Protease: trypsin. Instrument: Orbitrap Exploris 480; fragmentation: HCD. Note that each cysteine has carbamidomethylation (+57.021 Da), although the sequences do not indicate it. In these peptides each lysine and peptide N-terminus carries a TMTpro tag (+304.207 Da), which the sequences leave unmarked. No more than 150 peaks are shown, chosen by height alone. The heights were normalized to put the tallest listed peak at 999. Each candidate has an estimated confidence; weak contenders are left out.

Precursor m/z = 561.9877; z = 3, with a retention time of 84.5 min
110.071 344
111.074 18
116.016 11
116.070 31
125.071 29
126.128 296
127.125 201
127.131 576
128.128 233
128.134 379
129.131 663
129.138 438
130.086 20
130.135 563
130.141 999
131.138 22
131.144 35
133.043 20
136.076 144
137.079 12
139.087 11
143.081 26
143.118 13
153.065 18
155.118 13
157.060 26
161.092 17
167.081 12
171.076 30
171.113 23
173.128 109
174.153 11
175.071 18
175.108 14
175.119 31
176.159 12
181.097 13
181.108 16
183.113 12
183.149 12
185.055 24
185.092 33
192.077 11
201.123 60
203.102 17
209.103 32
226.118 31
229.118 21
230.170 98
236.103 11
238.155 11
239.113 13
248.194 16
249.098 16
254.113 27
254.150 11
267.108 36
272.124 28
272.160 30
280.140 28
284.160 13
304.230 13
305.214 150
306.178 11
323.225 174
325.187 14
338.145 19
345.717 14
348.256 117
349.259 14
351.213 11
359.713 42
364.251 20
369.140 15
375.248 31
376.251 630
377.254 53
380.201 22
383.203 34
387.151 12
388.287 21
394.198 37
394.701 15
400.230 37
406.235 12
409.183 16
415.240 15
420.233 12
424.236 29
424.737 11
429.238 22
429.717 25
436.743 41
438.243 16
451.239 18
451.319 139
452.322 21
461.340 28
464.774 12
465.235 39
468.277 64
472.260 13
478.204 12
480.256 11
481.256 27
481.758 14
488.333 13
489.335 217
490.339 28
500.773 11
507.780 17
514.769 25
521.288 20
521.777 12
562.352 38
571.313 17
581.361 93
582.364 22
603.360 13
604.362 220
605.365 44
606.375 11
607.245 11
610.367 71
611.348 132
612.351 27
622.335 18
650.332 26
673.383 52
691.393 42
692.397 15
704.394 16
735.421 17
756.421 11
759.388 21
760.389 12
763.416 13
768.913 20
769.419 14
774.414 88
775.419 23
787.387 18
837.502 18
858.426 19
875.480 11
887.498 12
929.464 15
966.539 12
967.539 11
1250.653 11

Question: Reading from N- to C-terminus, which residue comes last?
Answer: R, arginine.

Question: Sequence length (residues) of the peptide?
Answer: The peptide has 11 residues.

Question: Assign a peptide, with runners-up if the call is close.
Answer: {"YLHENLPIPQR": "99%"}

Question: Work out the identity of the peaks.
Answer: 175.119 (y_1), 400.230 (y_3), 610.367 (y_5), 966.539 (y_8), 468.277 (b_1), 581.361 (b_2), 359.713 (b_3^2+), 424.236 (b_4^2+), 481.256 (b_5^2+), 691.393 (b_9^2+), 383.203 (y_3-17), 325.187 (NLP internal), 110.071 (imm. H), 136.076 (imm. Y), 305.214 (intact tag), 126.128 (reporter), 127.125 (reporter), 127.131 (reporter), 128.128 (reporter), 128.134 (reporter), 129.131 (reporter), 129.138 (reporter), 130.135 (reporter), 130.141 (reporter), 131.138 (reporter), 131.144 (reporter), 111.074 (imm. H 13C), 137.079 (imm. Y 13C), 424.737 (b_4^2+ 13C), 481.758 (b_5^2+ 13C), 582.364 (b_2 13C), 967.539 (y_8 13C)

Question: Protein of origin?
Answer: Delta-1-pyrroline-5-carboxylate synthase (ALDH18A1, P54886), residues 782 to 792.

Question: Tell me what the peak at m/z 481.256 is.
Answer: m/z 481.256: b_5^2+, the first 5 residues (YLHEN), charge 2+.